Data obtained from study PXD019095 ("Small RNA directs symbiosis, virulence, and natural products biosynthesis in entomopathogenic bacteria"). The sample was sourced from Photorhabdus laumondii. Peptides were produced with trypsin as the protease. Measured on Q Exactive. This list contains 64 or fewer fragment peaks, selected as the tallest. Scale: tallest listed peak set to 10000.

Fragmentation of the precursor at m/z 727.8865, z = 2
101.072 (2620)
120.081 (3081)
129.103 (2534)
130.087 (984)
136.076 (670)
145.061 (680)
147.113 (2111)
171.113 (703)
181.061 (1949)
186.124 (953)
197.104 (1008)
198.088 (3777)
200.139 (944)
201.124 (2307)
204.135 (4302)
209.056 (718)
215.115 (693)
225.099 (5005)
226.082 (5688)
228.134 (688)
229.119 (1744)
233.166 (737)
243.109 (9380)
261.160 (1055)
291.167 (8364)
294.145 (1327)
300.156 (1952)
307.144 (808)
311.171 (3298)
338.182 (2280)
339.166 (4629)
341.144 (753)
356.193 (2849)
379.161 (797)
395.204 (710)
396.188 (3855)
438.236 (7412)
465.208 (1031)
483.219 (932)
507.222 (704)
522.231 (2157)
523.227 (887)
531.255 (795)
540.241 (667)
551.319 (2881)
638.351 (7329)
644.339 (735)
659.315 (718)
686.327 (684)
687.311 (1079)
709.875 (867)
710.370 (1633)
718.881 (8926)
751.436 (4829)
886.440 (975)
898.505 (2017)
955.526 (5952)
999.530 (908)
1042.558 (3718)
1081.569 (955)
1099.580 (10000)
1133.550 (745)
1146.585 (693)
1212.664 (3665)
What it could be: {"QNLGSGFLSLFSGK": 0.99}
Matched intensity: 82%
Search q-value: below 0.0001
Protein: Signal recognition particle receptor FtsY (ftsY, A0A6L9JNB7)
Residues: 135-148
Organism: Photorhabdus laumondii
Precursor neutral mass: 1453.758 Da
Residues whose order the peaks leave open: Q1-N2
Annotated peaks: 101.072 [a(1)]; 120.081 [imm(F)]; 129.103 [y(1)-H2O]; 130.087 [y(1)-NH3]; 145.061 [internal GS]; 147.113 [y(1)]; 171.113 [internal LG]; 186.124 [y(2)-H2O]; 200.139 [internal NL-CO]; 201.124 [internal LS]; 204.135 [y(2)]; 215.115 [a(2)]; 225.099 [b(2)-H2O]; 226.082 [b(2)-NH3]; 228.134 [internal NL]; 233.166 [internal FL-CO]; 243.109 [b(2)]; 261.160 [internal FL]; 291.167 [y(3)]; 338.182 [b(3)-H2O]; 339.166 [b(3)-NH3]; 356.193 [b(3)]; 395.204 [b(4)-H2O]; 396.188 [b(4)-NH3]; 438.236 [y(4)]; 483.219 [b(5)-NH3]; 540.241 [b(6)-NH3]; 551.319 [y(5)]; 638.351 [y(6)]; 686.327 [b(7)-H2O]; 687.311 [b(7)-NH3]; 718.881 [parent-H2O++]; 751.436 [y(7)]; 886.440 [b(9)-H2O]; 898.505 [y(8)]; 955.526 [y(9)]; 999.530 [b(10)-H2O]; 1042.558 [y(10)]; 1081.569 [y(11)-H2O]; 1099.580 [y(11)]; 1146.585 [b(11)-H2O]; 1212.664 [y(12)]